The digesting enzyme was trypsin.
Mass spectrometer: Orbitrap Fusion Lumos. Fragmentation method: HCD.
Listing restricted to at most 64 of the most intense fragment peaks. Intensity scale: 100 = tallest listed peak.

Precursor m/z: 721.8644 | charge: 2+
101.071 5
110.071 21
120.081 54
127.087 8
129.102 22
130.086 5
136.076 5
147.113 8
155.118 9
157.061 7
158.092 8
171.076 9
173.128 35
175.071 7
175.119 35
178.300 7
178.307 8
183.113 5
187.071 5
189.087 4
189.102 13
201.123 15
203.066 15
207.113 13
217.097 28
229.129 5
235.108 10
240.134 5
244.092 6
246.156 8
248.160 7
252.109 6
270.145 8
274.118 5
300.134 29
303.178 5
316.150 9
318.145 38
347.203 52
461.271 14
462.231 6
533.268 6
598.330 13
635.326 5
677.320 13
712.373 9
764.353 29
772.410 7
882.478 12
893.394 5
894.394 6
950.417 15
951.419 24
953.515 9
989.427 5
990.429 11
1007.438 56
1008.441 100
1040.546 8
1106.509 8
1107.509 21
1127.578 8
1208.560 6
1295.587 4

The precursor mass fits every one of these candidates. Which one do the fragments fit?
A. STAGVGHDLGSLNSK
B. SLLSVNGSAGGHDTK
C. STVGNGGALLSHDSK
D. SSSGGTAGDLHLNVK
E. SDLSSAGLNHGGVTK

E fits best. Compare the matched b and y ions: 3 for A, 3 for B, 2 for C, 2 for D and 11 for E.

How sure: very high, 99%
Ions assigned:
129.102,y1-H2O
110.071,imm H
203.066,b2
461.271,y5
598.330,y6
882.478,y9
953.515,y10
712.373,y7
316.150,b3
147.113,y1
1127.578,y12
1040.546,y11
248.160,y2
175.071,a2
130.086,y1-NH3
Apparently also in the isolation window: FSTVGGESGSADTAR [z=2] - y1 175.119, b2 235.108, y2 246.156, y3 347.203, y4 462.231, y5 533.268, y7 677.320, y8 764.353, y9 893.394, y10 950.417, y11 1007.438, y12 1106.509